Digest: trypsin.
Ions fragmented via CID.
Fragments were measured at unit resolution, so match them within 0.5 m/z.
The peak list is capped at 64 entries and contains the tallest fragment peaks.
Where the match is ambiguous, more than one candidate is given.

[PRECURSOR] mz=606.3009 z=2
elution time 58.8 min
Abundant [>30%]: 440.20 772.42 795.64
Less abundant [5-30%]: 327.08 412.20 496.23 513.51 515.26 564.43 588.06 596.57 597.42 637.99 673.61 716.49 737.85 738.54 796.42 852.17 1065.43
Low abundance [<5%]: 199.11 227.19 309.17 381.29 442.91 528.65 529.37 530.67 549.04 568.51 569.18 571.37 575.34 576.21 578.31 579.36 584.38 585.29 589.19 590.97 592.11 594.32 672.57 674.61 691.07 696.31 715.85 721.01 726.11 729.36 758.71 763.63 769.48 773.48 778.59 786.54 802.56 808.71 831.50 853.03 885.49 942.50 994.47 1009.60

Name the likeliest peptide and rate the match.
[Gln->pyro-Glu]-QASGIYLDYAK (confidence 0.99)

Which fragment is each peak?
309.17 is b4-H2O, 327.08 is b4, 381.29 is y3, 412.20 is a5, 440.20 is b5, 496.23 is y4, 515.26 is y9²⁺, 575.34 is a6, 716.49 is b7, 772.42 is y6, 773.48 is y6 M+1, 831.50 is b8, 885.49 is y7, 994.47 is b9, 1065.43 is b10